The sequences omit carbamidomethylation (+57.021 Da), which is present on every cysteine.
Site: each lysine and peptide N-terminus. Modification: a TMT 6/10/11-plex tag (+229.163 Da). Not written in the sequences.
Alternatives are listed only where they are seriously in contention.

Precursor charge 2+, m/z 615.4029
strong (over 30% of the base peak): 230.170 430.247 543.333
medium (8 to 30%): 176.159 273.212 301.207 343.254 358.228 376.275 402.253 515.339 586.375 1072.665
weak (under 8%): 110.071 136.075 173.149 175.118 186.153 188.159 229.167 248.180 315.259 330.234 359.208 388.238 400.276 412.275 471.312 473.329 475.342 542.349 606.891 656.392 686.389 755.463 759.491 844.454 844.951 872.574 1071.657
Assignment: QLGQVVK
Confidence in the match: 65%
Other possibilities: none of these, 35%
Fragment assignments: y(1) = 376.275; y(2) = 475.342; y(5) = 759.491; y(6) = 872.574; b(1) = 358.228; b(2) = 471.312; b(4) = 656.392; b(5) = 755.463; a(1) = 330.234; p-NH3(2+) = 606.891; tag ion = 230.170

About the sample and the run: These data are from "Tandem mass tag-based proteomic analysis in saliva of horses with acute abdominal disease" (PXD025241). Taxon: Equus caballus. Recorded for this sample: material: saliva; mixed conditions: acute abdominal disease and healthy horses with pooled internal standard. The digest was prepared with trypsin. The experiment used Q Exactive Plus as its mass spectrometer.